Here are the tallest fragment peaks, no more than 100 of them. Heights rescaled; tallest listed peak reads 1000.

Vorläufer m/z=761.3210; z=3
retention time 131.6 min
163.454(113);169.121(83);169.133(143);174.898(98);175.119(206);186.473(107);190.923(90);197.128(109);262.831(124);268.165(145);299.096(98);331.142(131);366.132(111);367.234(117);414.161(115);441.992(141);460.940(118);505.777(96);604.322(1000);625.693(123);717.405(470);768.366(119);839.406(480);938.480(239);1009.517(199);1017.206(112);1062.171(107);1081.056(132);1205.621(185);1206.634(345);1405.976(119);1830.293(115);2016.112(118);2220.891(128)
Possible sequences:
* YSDENGNMDFDNYIGC(cam)LVR: toss-up
Measured neutral mass: 2280.941 Da
Marked peaks: 604.322: y5 | 717.405: y6 | 175.119: y1 | 331.142: internal-IGC(cam) | 366.132: b3
Probably co-isolated: SNDPVAVAFSDMLR [z=2] - 414.161: b4 | 768.366: y6 | 839.406: y7 | 938.480: y8 | 1009.517: y9

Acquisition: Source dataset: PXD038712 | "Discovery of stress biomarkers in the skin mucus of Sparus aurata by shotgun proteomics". Organism of origin: Sparus aurata. Conditions of this sample: material: skin mucus; treatment: hypoxia. Proteins were subjected to digestion with trypsin. The data come from Q Exactive.